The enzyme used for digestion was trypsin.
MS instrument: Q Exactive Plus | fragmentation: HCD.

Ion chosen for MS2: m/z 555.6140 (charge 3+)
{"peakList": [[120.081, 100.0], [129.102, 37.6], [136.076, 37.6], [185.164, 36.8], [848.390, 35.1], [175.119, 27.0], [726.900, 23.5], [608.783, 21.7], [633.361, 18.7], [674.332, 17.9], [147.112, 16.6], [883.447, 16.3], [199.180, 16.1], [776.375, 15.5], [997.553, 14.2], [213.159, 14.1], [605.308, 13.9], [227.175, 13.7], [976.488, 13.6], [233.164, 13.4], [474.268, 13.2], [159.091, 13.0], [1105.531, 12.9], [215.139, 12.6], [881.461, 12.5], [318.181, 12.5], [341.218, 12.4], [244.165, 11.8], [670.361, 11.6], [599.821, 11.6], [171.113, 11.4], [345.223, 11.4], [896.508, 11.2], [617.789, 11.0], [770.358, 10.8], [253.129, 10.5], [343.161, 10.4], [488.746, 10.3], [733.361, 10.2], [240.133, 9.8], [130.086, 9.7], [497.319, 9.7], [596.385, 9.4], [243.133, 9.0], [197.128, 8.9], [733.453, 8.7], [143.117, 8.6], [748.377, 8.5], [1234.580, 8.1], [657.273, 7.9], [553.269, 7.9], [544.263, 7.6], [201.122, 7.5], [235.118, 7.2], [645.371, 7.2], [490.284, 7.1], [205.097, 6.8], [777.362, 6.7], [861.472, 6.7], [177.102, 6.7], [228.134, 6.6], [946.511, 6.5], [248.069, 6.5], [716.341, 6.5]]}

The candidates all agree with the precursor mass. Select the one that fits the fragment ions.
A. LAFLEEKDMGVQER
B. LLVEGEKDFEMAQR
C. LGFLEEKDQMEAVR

Option C. Matched ions (b and y): 2 for A, 4 for B and 16 for C.

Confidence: 0.99
Peak identities:
- y1, 175.119
- y3, 345.223
- y4, 474.268
- y5, 605.308
- y6, 733.361
- y7, 848.390
- y8, 976.488
- y8^2, 488.746
- y9, 1105.531
- y9^2, 553.269
- y10, 1234.580
- y10^2, 617.789
- y11^2, 674.332
- y13^2, 776.375
- b2, 171.113
- b3, 318.181
- y6-NH3, 716.341
- y9-H2O^2, 544.263
- y10-H2O^2, 608.783
- a2, 143.117
- int(GF-CO), 177.102
- int(GF), 205.097
- int(LE-CO), 215.139
- int(LE), 243.133
- immonium F, 120.081